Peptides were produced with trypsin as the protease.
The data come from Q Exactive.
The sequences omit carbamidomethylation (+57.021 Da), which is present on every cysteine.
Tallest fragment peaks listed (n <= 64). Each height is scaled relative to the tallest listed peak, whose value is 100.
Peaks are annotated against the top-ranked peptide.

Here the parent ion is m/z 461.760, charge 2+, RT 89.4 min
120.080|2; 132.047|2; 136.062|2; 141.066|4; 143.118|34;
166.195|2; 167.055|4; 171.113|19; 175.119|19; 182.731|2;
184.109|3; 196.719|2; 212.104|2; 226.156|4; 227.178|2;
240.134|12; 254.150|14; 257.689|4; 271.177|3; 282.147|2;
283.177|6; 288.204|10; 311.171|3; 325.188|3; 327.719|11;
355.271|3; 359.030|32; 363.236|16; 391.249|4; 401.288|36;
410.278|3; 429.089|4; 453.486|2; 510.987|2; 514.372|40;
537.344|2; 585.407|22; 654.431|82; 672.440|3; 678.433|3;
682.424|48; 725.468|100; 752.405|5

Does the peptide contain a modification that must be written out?
Yes, the following: phosphorylation on S3.

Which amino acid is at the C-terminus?
Arginine, written R.

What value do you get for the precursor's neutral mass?
Mass (neutral) 921.505 Da, computed as (m/z − 1.00728) × 2.

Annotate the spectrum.
175.119 [y(1)], 288.204 [y(2)], 401.288 [y(3)], 514.372 [y(4)], 257.689 [y(4)(2+)], 585.407 [y(5)], 752.405 [y(6)], 171.113 [b(2)], 271.177 [y(2)-NH3], 654.431 [y(6)-H3PO4], 327.719 [y(6)-H3PO4(2+)], 240.134 [b(3)-H3PO4], 311.171 [b(4)-H3PO4], 537.344 [b(6)-H3PO4], 143.118 [a(2)]

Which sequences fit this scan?
LGS[+79.9663]ALLIR, probability 99%